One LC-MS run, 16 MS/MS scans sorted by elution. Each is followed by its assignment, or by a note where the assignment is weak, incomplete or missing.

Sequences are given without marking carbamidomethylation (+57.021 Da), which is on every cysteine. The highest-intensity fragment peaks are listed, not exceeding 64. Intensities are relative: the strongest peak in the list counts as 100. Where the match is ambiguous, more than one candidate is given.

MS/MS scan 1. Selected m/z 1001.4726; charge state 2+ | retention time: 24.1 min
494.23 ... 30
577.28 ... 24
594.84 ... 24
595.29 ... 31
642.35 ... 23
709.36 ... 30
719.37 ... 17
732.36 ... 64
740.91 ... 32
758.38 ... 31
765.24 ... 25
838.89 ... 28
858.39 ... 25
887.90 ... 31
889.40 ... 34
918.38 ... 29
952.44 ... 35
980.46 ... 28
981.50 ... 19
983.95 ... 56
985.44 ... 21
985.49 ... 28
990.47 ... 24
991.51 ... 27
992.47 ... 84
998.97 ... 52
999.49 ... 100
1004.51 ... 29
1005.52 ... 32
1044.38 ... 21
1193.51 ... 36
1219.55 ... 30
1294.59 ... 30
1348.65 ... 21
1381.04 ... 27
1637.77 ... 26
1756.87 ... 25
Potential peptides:
#1 NLHETLTSEDTNAAQTEK (very likely, 90%)
Fragment assignments:
- y11, 1193.51
- y12 +T, 1294.59
- y15 +ETL, 1637.77
- y16++ +H, 887.90
- b4, 494.23
- b5 +T, 595.29
- b5-H2O, 577.28
- parent-H2O++, 992.47

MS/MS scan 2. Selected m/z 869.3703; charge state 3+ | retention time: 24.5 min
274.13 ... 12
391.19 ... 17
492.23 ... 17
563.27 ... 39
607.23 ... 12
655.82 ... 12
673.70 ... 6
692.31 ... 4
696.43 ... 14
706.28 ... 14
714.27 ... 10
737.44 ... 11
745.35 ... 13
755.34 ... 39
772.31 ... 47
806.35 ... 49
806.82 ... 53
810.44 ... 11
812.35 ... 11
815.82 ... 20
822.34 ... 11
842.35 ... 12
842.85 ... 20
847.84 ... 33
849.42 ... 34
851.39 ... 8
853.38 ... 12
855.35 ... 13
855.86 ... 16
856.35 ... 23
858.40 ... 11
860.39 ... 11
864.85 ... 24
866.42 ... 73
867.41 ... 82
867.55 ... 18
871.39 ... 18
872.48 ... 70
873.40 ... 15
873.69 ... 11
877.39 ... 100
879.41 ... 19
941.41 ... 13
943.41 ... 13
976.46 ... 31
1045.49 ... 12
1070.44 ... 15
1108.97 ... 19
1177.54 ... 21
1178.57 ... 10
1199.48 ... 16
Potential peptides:
#1 SGATHETAGEEETENSVANEATDEK (near certain, 99%)
Fragment assignments:
- y3 +DEK, 391.19
- y4 +T, 492.23
- y5 +A, 563.27
- y6 +E, 692.31
- y7 +N, 806.35
- y8 +A, 877.39
- y9 +V, 976.46
- y11 +NS, 1177.54
- b8, 755.34
- b9 +G, 812.35
- b10 +E, 941.41
- b11 +E, 1070.44
- b12 +E, 1199.48
- b15++ +TEN, 772.31
- b16++ +S, 815.82
- y10-H2O, 1045.49
- b14-H2O++, 706.28
- b16-H2O++, 806.82
- b17-H2O++, 856.35

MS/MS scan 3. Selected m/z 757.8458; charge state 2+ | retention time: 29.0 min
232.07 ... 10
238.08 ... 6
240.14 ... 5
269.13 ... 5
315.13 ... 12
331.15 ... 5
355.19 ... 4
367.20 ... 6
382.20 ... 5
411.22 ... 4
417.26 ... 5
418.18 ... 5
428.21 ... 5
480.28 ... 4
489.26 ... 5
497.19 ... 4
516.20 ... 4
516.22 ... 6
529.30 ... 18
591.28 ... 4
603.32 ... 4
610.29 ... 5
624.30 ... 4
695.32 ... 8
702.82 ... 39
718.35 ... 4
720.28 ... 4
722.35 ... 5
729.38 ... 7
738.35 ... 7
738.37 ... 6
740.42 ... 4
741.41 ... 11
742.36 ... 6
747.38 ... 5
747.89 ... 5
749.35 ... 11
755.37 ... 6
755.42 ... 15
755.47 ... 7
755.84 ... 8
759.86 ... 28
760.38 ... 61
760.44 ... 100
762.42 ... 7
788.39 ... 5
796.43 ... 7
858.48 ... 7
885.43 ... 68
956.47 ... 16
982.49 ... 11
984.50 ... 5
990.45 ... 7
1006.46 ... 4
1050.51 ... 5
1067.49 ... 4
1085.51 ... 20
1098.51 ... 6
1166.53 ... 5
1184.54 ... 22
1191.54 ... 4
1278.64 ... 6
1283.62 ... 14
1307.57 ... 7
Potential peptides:
#1 ACVSDGESANYLTK (very likely, 90%)
Fragment assignments:
- y7, 796.43
- y9 +GE, 982.49
- y11 +SD, 1184.54
- y12 +V, 1283.62
- b2 +AC, 232.07
- b3 +V, 331.15
- b4 +S, 418.18
- y11-H2O, 1166.53
Probably co-isolated: ENAIEAPPSDVQDK (2+, m/z 756.86): b4 428.21, y8 885.43, y9 956.47, y10 1085.51

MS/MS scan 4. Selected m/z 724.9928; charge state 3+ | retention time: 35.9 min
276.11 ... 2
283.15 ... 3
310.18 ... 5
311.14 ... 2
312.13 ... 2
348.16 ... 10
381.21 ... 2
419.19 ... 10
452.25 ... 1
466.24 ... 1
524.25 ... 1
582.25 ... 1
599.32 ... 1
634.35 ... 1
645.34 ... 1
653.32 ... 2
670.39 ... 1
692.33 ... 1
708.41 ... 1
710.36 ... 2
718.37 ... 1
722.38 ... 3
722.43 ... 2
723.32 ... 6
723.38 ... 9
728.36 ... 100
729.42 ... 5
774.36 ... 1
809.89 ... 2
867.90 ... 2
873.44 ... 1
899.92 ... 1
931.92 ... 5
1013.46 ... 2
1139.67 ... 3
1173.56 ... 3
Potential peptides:
#1 FYEDAYHSLHEM(+15.99)IGTSTR (very likely, 90%)
Fragment assignments:
- y6, 634.35
- y9++ +HEM(+15.99), 524.25
- y13++, 774.36
- y14++ +A, 809.89
- y16++ +ED, 931.92
- y17++ +Y, 1013.46
- b2 +FY, 311.14
- y16-CH4SO++, 899.92
- a2, 283.15

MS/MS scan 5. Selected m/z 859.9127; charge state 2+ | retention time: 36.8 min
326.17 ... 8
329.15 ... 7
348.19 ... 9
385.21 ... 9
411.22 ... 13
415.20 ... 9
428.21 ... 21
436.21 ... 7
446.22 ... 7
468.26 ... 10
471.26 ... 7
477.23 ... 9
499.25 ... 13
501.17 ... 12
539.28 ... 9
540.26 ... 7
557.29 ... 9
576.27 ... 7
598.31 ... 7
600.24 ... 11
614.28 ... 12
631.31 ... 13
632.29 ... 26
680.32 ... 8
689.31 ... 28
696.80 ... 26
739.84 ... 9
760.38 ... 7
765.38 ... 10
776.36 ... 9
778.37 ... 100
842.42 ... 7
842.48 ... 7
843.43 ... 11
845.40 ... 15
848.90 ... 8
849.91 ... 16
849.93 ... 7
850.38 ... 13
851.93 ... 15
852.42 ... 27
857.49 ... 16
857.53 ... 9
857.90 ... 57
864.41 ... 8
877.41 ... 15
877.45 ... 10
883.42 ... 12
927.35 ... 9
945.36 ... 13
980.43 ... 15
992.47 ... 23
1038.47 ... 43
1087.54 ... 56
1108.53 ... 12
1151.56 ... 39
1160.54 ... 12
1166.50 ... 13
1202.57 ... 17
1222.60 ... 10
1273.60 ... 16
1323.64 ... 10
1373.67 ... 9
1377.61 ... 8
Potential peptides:
#1 TSGTVADPITEAATDNR (very likely, 90%)
Fragment assignments:
- y5, 576.27
- y7 +EA, 776.36
- y8 +T, 877.41
- y10 +PI, 1087.54
- y11 +D, 1202.57
- y12 +A, 1273.60
- b7, 632.29
- b9 +PI, 842.42
- b4-H2O, 329.15
- b5-H2O, 428.21
- b6-H2O, 499.25
- b7-H2O, 614.28
- internal-DPI, 326.17

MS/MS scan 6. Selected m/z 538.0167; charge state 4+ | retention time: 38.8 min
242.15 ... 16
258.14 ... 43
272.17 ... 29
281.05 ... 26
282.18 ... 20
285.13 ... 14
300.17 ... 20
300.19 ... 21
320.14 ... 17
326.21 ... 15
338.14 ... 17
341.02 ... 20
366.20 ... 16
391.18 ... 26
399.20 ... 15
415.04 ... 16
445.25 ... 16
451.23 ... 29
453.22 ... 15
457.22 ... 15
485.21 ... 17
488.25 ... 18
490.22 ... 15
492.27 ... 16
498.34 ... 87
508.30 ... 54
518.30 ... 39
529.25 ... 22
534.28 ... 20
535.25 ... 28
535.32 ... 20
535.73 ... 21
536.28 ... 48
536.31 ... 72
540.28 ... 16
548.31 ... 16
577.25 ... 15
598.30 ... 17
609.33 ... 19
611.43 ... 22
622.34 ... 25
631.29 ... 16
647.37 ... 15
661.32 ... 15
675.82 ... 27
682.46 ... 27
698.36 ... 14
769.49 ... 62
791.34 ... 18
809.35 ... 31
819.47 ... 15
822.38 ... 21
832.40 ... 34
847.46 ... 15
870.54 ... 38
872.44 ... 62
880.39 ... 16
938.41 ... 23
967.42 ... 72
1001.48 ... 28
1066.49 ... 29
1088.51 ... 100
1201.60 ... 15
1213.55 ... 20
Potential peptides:
#1 IWSVLAEHFVSAGSHHDEK (near certain, 99%)
Fragment assignments:
- y3 +DEK, 391.18
- y7, 809.35
- y8 +A, 880.39
- y9 +S, 967.42
- y10 +V, 1066.49
- y11 +F, 1213.55
- y12++ +H, 675.82
- y15++ +LAE, 832.40
- b2 +IW, 300.17
- y2-H2O, 258.14
- y7-H2O, 791.34
- a2, 272.17
- internal-AEH, 338.14
- internal-AEHF, 485.21
Probably co-isolated: IVSLLSESYNPHVR (3+, m/z 538.63): b3 300.19, y4 508.30, y5 622.34, y7 872.44, y8 1001.48, y9 1088.51, y10 1201.60

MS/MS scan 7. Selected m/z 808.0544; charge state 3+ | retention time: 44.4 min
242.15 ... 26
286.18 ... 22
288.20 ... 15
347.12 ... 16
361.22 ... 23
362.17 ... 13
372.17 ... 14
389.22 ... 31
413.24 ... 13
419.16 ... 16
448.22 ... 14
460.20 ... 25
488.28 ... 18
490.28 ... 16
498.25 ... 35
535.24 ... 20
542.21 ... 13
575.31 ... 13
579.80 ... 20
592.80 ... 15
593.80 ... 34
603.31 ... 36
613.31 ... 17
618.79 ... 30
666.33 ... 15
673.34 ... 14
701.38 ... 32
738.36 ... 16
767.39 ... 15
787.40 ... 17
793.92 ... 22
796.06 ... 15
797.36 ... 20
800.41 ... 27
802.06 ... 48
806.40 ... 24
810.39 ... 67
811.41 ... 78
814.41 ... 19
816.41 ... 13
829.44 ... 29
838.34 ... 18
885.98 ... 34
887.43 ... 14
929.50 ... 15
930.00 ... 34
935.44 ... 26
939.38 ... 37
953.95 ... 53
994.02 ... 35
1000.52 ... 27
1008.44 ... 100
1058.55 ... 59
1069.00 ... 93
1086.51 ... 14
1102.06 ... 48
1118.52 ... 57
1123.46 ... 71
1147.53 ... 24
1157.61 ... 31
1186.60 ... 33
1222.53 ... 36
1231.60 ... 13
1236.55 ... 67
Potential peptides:
#1 SVVTEPHHIWPSLTDDQWM(+15.99)K (very likely, 90%)
Fragment assignments:
- y6, 838.34
- y7 +T, 939.38
- y10 +PSL, 1236.55
- y10++, 618.79
- y15++, 953.95
- y17++ +TE, 1069.00
- y18++ +V, 1118.52
- b3 +SVV, 286.18
- b6 +TEP, 613.31
- b8 +HH, 887.43
- b9 +I, 1000.52
- b10 +W, 1186.60
- b10++, 593.80
- b5-H2O, 498.25
- parent-H2O+++, 802.06

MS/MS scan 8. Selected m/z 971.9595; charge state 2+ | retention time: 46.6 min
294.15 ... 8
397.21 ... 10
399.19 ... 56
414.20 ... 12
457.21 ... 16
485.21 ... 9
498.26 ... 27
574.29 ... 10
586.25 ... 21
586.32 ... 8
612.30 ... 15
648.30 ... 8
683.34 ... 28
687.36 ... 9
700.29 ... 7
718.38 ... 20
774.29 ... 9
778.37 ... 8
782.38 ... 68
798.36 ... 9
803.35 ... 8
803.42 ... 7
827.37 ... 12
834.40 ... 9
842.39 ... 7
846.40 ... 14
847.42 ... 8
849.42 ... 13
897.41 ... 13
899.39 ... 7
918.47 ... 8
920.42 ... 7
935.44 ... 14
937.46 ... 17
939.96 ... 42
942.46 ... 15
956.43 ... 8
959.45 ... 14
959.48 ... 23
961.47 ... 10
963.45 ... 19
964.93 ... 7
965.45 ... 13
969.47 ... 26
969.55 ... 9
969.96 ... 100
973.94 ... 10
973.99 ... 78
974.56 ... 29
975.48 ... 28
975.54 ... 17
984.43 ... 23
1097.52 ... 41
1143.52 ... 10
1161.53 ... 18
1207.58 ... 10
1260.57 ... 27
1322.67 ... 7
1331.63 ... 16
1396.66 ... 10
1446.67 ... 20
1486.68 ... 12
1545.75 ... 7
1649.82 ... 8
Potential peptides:
#1 TPAEVNAYLSDPVEYM(+15.99)K (near certain, 99%)
Fragment assignments:
- y2 +M(+15.99)K, 294.15
- y3 +Y, 457.21
- y4 +E, 586.25
- y6 +PV, 782.38
- y7 +D, 897.41
- y8 +S, 984.43
- y9 +L, 1097.52
- y10 +Y, 1260.57
- y11 +A, 1331.63
- b4, 399.19
- b5 +V, 498.26
- b6 +N, 612.30
- b7 +A, 683.34
- b8 +Y, 846.40
- b9 +L, 959.48
- b11 +SD, 1161.53
- b14 +PVE, 1486.68
- y6-CH4SO, 718.38
- b9-NH3, 942.46
- b11-H2O, 1143.52
- parent-CH4SO++, 939.96
- parent-NH3++, 963.45
- internal-PAEV, 397.21
- internal-AEVN, 414.20

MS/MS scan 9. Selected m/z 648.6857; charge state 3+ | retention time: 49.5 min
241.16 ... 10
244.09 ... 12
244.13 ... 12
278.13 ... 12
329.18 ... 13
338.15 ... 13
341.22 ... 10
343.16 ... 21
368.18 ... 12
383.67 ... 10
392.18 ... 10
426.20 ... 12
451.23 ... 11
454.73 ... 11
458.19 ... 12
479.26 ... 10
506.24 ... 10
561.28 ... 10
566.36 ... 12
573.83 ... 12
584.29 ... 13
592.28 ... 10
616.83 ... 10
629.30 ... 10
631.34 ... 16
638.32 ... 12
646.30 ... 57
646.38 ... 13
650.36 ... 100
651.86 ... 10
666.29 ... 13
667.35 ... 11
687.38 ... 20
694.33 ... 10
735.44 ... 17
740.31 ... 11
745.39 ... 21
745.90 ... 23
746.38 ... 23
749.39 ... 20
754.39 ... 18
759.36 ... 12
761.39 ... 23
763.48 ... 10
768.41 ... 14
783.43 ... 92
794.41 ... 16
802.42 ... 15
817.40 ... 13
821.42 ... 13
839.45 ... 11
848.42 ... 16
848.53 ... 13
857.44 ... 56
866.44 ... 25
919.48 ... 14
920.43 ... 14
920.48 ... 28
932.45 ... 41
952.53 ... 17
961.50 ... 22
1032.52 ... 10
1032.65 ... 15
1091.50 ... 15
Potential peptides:
#1 VLQNDIDLLHPPAELEK (very likely, 90%)
Fragment assignments:
- y7, 783.43
- y8 +H, 920.48
- y10++ +LL, 573.83
- y11++ +D, 631.34
- y13++ +DI, 745.39
- y14++ +N, 802.42
- y15++ +Q, 866.44
- b3 +VLQ, 341.22
- y15-H2O++, 857.44
- internal-NDI, 343.16
- internal-NDID, 458.19
- internal-DLLH, 479.26

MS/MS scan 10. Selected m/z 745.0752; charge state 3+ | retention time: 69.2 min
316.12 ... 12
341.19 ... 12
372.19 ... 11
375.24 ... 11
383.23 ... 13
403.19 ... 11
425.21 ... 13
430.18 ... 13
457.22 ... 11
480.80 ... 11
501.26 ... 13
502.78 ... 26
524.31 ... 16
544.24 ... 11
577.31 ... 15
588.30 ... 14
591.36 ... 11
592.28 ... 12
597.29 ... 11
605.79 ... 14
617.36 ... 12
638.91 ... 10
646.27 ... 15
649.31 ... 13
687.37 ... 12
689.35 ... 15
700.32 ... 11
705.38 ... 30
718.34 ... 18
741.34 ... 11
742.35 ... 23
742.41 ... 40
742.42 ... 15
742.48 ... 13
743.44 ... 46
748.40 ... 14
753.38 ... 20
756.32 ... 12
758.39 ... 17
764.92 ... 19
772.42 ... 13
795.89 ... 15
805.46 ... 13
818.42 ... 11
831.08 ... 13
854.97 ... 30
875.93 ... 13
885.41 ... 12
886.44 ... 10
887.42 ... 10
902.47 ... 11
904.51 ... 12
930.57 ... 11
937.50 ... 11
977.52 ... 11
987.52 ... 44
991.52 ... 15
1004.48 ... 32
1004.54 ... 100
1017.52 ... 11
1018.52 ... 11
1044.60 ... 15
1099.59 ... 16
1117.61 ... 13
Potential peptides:
#1 TYVELVPTNVLPENFVSAIK (toss-up, 60%)
Fragment assignments:
- y9, 1004.54
- y9++, 502.78
- y14++, 764.92
- b6, 705.38
- b9 +PTN, 1017.52
- y9-NH3, 987.52
- y15-H2O++, 805.46
- b5-H2O, 588.30
- b6-H2O, 687.37
- b9 isotope, 1018.52

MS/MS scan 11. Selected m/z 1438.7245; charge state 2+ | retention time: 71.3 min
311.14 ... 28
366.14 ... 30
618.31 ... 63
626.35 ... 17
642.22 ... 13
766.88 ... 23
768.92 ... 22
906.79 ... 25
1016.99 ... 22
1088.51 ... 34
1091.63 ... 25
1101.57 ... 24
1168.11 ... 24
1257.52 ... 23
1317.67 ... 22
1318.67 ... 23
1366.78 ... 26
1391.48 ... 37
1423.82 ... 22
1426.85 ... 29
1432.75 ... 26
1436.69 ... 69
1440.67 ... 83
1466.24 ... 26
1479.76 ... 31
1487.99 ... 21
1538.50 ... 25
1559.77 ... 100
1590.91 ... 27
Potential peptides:
#1 GLINVESSSTIESELPENFIVDIQDK (toss-up, 60%)
Fragment assignments:
- y5, 618.31
- b6, 626.35
- b11, 1101.57
- b13 +ES, 1317.67
- b15 +EL, 1559.77
- b13 isotope, 1318.67

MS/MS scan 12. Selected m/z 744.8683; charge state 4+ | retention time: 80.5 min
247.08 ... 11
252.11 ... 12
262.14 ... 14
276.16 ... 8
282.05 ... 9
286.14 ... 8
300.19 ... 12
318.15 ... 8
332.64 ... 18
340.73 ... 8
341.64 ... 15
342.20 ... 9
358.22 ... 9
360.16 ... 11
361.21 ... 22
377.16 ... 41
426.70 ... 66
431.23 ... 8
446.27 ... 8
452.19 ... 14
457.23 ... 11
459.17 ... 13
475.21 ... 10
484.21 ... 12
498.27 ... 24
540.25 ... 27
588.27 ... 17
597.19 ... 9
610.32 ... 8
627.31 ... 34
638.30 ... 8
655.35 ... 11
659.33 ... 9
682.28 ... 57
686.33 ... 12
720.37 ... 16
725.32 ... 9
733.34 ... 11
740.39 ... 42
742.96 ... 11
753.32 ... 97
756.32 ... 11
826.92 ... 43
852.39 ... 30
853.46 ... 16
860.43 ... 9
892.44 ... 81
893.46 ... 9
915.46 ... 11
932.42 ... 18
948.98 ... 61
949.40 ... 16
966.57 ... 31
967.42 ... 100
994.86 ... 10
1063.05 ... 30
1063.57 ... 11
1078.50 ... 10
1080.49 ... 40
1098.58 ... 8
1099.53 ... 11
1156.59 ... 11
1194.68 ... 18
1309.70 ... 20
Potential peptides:
#1 HNAETEAVDLLMDVEDLDLLLEHVDK (near certain, 99%)
Fragment assignments:
- y2 +DK, 262.14
- y3 +V, 361.21
- y4 +H, 498.27
- y5 +E, 627.31
- y6 +L, 740.39
- y7 +L, 853.46
- y8 +L, 966.57
- y10 +LD, 1194.68
- y11 +D, 1309.70
- y11++, 655.35
- y14++ +DVE, 826.92
- y15++ +M, 892.44
- y16++ +L, 948.98
- y18++ +DL, 1063.05
- b2 +HN, 252.11
- b4 +AE, 452.19
- b6 +TE, 682.28
- b6++, 341.64
- b7 +A, 753.32
- b7++, 377.16
- b8 +V, 852.39
- b8++, 426.70
- b9 +D, 967.42
- b9++, 484.21
- b10 +L, 1080.49
- y9-H2O, 1063.57
- b6-H2O++, 332.64
- b9-H2O, 949.40
- b9-H2O++, 475.21
- a7, 725.32
- internal-AVD, 286.14
- internal-DLL, 342.20
- internal-LLM, 358.22
- internal-LMD, 360.16
- internal-VEDL, 457.23
- internal-DVED, 459.17

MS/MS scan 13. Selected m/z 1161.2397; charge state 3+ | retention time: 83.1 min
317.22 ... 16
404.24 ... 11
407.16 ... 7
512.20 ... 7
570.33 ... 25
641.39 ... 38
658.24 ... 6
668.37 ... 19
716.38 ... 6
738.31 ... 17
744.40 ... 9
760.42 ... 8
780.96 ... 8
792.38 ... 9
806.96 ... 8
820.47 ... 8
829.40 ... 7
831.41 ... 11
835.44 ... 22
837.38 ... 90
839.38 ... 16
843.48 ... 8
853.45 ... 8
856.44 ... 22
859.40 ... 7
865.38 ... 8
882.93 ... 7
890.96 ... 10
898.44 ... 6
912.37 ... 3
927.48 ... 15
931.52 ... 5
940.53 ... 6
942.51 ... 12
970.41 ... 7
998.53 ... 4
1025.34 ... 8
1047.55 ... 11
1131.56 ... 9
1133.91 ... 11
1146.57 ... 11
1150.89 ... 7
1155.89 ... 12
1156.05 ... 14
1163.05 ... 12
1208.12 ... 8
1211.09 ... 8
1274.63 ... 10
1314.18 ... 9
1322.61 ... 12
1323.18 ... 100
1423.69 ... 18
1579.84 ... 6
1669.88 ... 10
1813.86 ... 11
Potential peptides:
#1 SGSMEFVVPPVDSSVFFPISVQFAATSTYSGLK (very likely, 90%)
Fragment assignments:
- y3 +GLK, 317.22
- y6 +TYS, 668.37
- y8 +TS, 856.44
- y9 +A, 927.48
- y16, 1669.88
- y16++, 835.44
- y25++, 1323.18
- b7, 738.31
- b8 +V, 837.38
- y25-H2O++, 1314.18

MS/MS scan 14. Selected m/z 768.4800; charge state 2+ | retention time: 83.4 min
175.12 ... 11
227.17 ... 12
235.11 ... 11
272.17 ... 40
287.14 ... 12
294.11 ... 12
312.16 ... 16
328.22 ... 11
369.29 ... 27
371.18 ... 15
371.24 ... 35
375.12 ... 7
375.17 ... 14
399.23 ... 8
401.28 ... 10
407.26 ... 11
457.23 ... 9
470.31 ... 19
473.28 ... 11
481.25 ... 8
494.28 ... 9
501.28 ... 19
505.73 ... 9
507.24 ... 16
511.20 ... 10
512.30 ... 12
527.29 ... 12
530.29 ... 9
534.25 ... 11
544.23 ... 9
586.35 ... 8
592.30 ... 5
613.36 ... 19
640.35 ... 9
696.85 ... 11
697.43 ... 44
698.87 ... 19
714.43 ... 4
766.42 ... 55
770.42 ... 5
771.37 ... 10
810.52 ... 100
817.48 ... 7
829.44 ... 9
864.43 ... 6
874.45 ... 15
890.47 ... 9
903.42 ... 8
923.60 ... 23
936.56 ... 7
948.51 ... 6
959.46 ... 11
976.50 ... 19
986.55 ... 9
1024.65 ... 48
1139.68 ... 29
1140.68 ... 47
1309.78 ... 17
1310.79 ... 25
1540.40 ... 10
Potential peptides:
#1 LLGLDTILNIVVPR (near certain, 99%)
Fragment assignments:
- y2 +PR, 272.17
- y3 +V, 371.24
- y4 +V, 470.31
- y6 +NI, 697.43
- y7 +L, 810.52
- y8 +I, 923.60
- y9 +T, 1024.65
- y10 +D, 1139.68
- y12 +GL, 1309.78
- b2 +LL, 227.17
- b5 +GLD, 512.30
- b6 +T, 613.36
- internal-TIL, 328.22
- internal-LGLD, 399.23
- y12 isotope, 1310.79

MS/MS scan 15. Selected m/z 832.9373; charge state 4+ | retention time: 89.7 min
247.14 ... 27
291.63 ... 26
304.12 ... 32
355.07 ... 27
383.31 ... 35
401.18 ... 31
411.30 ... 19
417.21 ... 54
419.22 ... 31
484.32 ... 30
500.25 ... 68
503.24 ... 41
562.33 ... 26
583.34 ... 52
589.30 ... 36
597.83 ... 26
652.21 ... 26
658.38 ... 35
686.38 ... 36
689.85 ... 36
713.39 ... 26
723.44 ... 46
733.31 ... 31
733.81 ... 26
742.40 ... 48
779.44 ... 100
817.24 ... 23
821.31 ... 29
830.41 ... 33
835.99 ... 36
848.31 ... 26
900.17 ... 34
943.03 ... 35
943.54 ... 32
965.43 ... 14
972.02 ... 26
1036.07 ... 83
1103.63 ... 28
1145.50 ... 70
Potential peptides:
#1 AIILNCEESDIWDVLIEIVAALHHAEGGIK (toss-up, 60%)
Fragment assignments:
- y13++, 658.38
- y15++ +IE, 779.44
- y16++ +L, 835.99
- y18++ +DV, 943.03
- y19++ +W, 1036.07
- b4, 411.30
- b10, 1145.50
- internal-WDV, 401.18

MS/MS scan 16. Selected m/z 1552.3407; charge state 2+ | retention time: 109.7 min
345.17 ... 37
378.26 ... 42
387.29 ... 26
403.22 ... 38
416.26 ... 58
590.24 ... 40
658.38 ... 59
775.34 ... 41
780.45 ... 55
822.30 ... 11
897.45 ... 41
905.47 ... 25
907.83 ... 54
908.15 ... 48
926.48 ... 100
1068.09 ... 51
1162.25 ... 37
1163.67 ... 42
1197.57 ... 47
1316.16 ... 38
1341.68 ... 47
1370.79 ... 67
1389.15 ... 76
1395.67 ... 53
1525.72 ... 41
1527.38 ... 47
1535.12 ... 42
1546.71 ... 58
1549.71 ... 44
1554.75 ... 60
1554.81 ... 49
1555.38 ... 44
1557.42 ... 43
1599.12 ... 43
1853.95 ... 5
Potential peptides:
#1 AVVLDEGLEPDLIADIQGLLEELIEAGLR (toss-up, 60%)
Fragment assignments:
- y4, 416.26
- y6 +IE, 658.38
- b9, 926.48

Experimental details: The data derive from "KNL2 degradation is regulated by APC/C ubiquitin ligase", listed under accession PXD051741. Sample from Arabidopsis thaliana. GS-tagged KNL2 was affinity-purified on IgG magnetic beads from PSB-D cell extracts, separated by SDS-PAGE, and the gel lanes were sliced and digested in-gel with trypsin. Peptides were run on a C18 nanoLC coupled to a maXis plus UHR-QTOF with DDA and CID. Conditions of this sample: extract: IgG bead affinity purification, in-gel tryptic digest. The proteins were cleaved with trypsin. Recorded on maXis.